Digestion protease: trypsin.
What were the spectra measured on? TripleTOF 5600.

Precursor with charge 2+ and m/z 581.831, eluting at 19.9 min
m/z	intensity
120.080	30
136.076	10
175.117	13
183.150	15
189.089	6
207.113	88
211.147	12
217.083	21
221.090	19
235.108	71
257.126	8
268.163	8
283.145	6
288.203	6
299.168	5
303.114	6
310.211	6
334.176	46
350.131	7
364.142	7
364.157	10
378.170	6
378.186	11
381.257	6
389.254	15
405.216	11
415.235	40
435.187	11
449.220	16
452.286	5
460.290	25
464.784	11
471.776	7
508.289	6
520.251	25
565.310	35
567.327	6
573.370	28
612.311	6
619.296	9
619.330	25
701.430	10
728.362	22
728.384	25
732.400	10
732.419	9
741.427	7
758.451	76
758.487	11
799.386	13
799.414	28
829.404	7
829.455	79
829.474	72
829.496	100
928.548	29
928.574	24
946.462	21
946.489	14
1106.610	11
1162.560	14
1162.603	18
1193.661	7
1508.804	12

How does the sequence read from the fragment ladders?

The precursor has m/z 581.831 and charge 2+, which gives a neutral mass of 1161.647 Da.

Start at 19.018 (water plus a proton) and follow the y series from the C-terminus:
y1 175.117: +156.099 = R
y2 288.203: +113.086 = L/I
y3 389.254: +101.051 = T
y4 460.290: +71.036 = A
y5 573.370: +113.080 = L/I
y6 701.430: +128.060 = Q
y7 758.451: +57.021 = G
y8 829.496: +71.045 = A
y9 928.548: +99.052 = V
The last y ion falls 234.11 short of MH+, which corresponds to possibly A + Y, or F + S, or H + P

b ladder, starting at 1.007 for a proton, read from the N-terminus:
b2 235.108: +234.101 = possibly A + Y, or F + S, or H + P
b3 334.176: +99.068 = V
b4 405.216: +71.040 = A

Result: (234.101 Da)VAGQLATLR, incomplete where a mass is shown. Each L may be isoleucine.

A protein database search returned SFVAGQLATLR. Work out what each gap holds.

234.101 Da is SF, whose residues add up to 234.100.
Its calculated mass is 1161.651 Da, and the precursor gives 1161.647.

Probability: 0.99
Peak labels: 120.080: immonium F | 175.117: y1 | 207.113: a2 | 235.108: b2 | 257.126: int(AGQ) | 288.203: y2 | 334.176: b3 | 389.254: y3 | 405.216: b4 | 460.290: y4 | 464.784: y9²⁺ | 573.370: y5 | 701.430: y6 | 741.427: y7-NH3 | 758.451: y7 | 829.496: y8 | 928.548: y9